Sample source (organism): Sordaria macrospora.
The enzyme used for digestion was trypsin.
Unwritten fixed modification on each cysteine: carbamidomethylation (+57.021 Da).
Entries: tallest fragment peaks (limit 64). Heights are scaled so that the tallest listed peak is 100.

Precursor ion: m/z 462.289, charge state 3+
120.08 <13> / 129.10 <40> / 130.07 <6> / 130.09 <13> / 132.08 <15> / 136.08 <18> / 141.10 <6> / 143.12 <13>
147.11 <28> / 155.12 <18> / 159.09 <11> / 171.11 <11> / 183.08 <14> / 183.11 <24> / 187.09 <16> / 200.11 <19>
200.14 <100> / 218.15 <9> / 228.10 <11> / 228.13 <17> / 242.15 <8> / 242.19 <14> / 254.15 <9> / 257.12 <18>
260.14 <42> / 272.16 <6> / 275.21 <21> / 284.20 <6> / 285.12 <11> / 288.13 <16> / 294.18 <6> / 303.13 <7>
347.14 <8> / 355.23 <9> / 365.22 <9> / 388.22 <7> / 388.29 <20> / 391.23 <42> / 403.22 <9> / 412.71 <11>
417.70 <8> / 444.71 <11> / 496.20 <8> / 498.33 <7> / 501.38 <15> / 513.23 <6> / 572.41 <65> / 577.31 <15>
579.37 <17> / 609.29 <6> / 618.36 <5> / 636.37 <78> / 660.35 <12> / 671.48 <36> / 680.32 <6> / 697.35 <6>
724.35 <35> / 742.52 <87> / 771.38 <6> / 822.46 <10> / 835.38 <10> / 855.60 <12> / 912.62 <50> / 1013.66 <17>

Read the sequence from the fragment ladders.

The precursor at m/z 462.289, charge 3+, has a neutral mass of 1383.845 Da.

y series | from C-terminus | start H2O + H+ (19.018):
y1 147.11: +128.09 = K
y2 275.21: +128.10 = K
y3 388.29: +113.08 = L/I
y4 501.38: +113.09 = L/I
y5 572.41: +71.03 = A
y6 671.48: +99.07 = V
y7 742.52: +71.04 = A
y8 855.60: +113.08 = L/I
y9 912.62: +57.02 = G
Spacing between the final y ion and MH+: 472.23 = a gap (residues unknown)

Sequence with mass gaps: [472.23 Da]GLAVALLKK. Each L may be isoleucine.

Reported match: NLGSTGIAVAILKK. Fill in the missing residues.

NLGST accounts for the 472.23 gap (calc. 472.228).
The whole peptide comes to 1383.845 Da, against 1383.845 measured.

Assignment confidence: firm
Matched peaks:
147.11: y1
275.21: y2
388.29: y3
501.38: y4
572.41: y5
671.48: y6
742.52: y7
855.60: y8
912.62: y9
579.37: y12++
228.13: b2
129.10: y1-H2O
130.09: y1-NH3
498.33: y10-H2O++
513.23: b6-NH3
697.35: b8-NH3
200.14: a2
143.12: LG-CO internal
171.11: LG internal
242.15: GIA internal
242.19: LK internal
254.15: TGI-H2O internal
272.16: TGI internal
284.20: IAV internal
303.13: GSTG internal
355.23: IAVA internal
Likely interfering peptide: AQM(ox)WPFK [z=2] - y2 294.18, b3 347.14, y3 391.23, y4 577.31, y5 724.35